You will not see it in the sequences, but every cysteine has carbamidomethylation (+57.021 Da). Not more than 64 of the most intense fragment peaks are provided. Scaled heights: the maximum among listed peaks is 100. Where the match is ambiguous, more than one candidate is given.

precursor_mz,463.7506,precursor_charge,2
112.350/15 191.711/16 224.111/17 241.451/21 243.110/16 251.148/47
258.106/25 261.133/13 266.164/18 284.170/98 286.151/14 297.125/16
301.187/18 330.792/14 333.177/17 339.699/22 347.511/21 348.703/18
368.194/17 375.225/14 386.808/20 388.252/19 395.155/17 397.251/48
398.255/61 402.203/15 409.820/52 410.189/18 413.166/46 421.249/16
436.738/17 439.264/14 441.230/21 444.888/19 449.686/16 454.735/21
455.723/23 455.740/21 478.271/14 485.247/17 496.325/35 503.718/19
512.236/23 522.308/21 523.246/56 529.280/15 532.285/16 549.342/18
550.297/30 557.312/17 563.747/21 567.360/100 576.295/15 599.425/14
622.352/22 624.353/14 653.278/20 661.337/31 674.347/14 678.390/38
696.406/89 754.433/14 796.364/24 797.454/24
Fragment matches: y5 (567.360), y2 (284.170), y6 (696.406), y3 (397.251), b4-H2O (413.166), y6-H2O (678.390), y4 (496.325), y7 (797.454), b5-H2O (512.236), y6-H2O++ (339.699), y6++ (348.703)
Top hit: ETEAVIHK
Confidence: 0.99
Modifications: none
Elemental formula: C40H67N11O14
Calculated mass: 925.4869 Da
Mass error: -0.3 ppm
Intensity explained: 33%
Cleavages seen: 6 of 7
Source protein: Dynein axonemal assembly factor 5 (DNAAF5, Q86Y56)
Organism: Homo sapiens

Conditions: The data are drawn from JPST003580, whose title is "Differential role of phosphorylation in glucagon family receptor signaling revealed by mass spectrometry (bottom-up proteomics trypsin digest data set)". Sample species: Homo sapiens. Conditions of this sample: strain: FreeStyle 293-F; material: cells; treatment: GIP (1-42); dose: 1 µM; time: 10 min. Enzymatic digestion was performed using trypsin.